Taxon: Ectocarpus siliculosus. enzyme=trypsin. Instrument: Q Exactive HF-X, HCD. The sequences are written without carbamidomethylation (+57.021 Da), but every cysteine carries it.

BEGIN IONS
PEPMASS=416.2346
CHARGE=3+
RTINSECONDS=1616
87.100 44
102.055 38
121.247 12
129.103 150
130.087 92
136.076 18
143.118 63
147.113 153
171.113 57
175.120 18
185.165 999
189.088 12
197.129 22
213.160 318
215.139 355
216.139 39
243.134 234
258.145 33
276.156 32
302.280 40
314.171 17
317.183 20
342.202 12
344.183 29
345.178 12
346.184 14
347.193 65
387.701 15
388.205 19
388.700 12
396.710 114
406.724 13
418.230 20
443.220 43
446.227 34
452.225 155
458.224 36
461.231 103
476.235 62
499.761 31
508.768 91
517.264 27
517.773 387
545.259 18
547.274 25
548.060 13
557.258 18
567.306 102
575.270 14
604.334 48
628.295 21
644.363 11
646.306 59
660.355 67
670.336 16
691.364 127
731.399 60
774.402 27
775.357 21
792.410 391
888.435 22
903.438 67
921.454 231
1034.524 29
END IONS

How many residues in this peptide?
Length: 11 residues.

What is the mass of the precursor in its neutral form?
It is 1245.682 Da, since (m/z − 1.00728) × 3 gives that value.

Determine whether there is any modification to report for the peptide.
The answer is no.

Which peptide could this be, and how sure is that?
LVLETSKEAEK
ID confidence: 99%

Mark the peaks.
102.06 -> imm E, 129.10 -> y1-H2O, 130.09 -> y1-NH3, 147.11 -> y1, 185.17 -> a2, 189.09 -> TS internal, 213.16 -> b2, 215.14 -> LE-CO internal, 243.13 -> LE internal, 258.15 -> y2-H2O, 276.16 -> y2, 317.18 -> TSK internal, 342.20 -> VLE internal, 344.18 -> LET internal, 345.18 -> SKE internal, 346.18 -> y6++, 347.19 -> y3, 387.70 -> y7-H2O++, 396.71 -> y7++, 446.23 -> ETSK internal, 452.23 -> y8-H2O++, 458.22 -> y4-H2O, 461.23 -> y8++, 476.24 -> y4, 508.77 -> y9-H2O++, 517.77 -> y9++, 567.31 -> y10++, 604.33 -> y5, 691.36 -> y6, 774.40 -> y7-H2O, 792.41 -> y7, 903.44 -> y8-H2O, 921.45 -> y8

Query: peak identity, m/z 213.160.
That peak, m/z 213.160, is b2: the first 2 residues (LV), charge 1+.

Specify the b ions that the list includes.
b2.

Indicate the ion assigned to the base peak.
m/z 185.165: a2, the first 2 residues (LV), charge 1+, minus CO.

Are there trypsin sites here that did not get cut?
Missed sites: 1, after K7.